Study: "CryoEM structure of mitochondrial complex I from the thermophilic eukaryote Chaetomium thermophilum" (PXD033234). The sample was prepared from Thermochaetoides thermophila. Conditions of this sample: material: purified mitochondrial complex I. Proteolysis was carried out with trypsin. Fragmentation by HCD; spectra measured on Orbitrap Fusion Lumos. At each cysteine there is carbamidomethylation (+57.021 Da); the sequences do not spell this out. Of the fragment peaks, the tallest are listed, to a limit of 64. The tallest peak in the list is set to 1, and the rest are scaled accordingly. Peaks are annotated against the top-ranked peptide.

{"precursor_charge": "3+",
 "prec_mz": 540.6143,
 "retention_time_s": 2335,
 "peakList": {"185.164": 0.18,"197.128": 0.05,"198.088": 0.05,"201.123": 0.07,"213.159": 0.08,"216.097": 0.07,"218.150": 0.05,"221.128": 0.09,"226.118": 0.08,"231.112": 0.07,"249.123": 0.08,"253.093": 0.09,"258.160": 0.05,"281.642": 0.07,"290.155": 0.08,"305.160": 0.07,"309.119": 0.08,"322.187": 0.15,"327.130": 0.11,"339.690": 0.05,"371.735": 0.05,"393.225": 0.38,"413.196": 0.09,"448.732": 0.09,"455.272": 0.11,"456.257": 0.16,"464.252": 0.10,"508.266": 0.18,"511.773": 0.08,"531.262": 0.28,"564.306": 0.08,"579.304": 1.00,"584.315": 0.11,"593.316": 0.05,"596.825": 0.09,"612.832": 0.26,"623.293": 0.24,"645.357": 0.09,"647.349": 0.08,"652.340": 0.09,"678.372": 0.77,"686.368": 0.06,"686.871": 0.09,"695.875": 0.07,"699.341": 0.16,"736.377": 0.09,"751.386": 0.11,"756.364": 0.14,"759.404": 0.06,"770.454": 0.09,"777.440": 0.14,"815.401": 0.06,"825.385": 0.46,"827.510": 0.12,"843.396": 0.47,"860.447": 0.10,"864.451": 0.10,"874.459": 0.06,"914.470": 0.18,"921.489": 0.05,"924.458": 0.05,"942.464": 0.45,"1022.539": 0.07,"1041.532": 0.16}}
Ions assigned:
281.64  y4-NH3^2
290.16  y4^2
305.16  y2-NH3
322.19  y2
339.69  y5^2
393.23  y3
413.20  b8-H2O^2
455.27  b4
579.30  y4
584.32  b5
678.37  y5
699.34  b6
756.36  b7
777.44  y6
815.40  a8
825.39  b8-H2O
843.40  b8
914.47  a9
921.49  y8
924.46  b9-H2O
942.46  b9
1041.53  b10
Call: RLNAEDGSVVWAFR
Chance of being right: 99%
Mods: none | Formula: C72H110N22O21 | Calculated mass: 1618.8216 Da | Mass error: -0.3 ppm | Intensity explained: 56% | Bonds covered: 9 of 13 | Protein's organism: Chaetomium thermophilum | Precursor neutral mass: 1618.821 Da
Apparently also in the isolation window: GKFLVPGAPTGLTGLGTHPSPR (4+), giving y4 456.26, y5 593.32, y7 751.39, b8 770.45, y10 1022.54